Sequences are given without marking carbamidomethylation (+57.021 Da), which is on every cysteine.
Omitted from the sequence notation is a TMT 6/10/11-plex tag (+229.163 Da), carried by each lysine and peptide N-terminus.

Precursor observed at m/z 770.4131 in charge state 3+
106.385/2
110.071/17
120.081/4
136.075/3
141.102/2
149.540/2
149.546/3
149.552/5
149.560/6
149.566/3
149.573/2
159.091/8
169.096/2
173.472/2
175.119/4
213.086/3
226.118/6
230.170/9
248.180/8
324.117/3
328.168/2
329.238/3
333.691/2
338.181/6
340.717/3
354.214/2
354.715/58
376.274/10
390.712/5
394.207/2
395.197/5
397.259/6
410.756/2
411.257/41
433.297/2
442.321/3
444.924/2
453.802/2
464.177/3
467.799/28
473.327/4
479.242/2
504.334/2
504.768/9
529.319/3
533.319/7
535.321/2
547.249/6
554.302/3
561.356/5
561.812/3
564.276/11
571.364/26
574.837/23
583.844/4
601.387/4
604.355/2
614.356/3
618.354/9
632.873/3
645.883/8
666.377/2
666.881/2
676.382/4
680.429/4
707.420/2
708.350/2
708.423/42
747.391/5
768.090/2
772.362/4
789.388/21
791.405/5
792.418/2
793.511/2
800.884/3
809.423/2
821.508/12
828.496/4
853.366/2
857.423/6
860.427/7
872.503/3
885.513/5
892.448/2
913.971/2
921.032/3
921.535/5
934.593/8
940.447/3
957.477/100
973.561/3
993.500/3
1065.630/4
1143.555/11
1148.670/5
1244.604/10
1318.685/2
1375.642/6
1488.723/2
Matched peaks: y1 +R 175.119, y2 +Y 338.181, y4 +PE 564.276, y6 +PQ 789.388, y6++ 395.197, y7 +A 860.427, y8 +P 957.477, y8++ 479.242, y9 +W 1143.555, y10 +T 1244.604, y11 +M 1375.642, y12 +L 1488.723, b1 +V 329.238, b2 +L 442.321, b3 +E 571.364, b4 +H 708.423, b4++ 354.715, b5 +I 821.508, b5++ 411.257, b6 +L 934.593, b6++ 467.799, b7 +M 1065.630, b7++ 533.319, b8++ +T 583.844, y4-NH3 547.249, y6-NH3 772.362, y8-NH3 940.447, b8-H2O 1148.670, b8-H2O++ 574.837, a4 680.429, a5 793.511, int(PA-CO) 141.102, int(PA) 169.096, int(PQ) 226.118, int(PAPQ) 394.207, immonium H 110.071, immonium Y 136.075, immonium W 159.091, tag ion 230.170
Suggested sequence: VLEHILMTWPAPQPEYR
Probability correct: 99%
Modified residues: only the fixed ones
Explained intensity: 71%
Backbone bonds with an ion: 14 of 16
Source protein: Importin N-terminal domain-containing protein (CTHT_0048410, G0SB02)
Residues: 603-619
Taxon: Chaetomium thermophilum
Neutral mass: 2308.217 Da

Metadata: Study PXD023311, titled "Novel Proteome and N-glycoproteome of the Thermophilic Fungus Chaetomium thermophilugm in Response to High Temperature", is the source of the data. This sample is of Thermochaetoides thermophila origin. Sample details: strain: CGMCC 3.17990; material: mycelium; medium: CCM medium; time: 3 days growth; temperature: 30, 50 and 55 °C mixed in one TMT set; fraction: 2. Digestion was done with trypsin. Acquisition: HCD on Q Exactive Plus.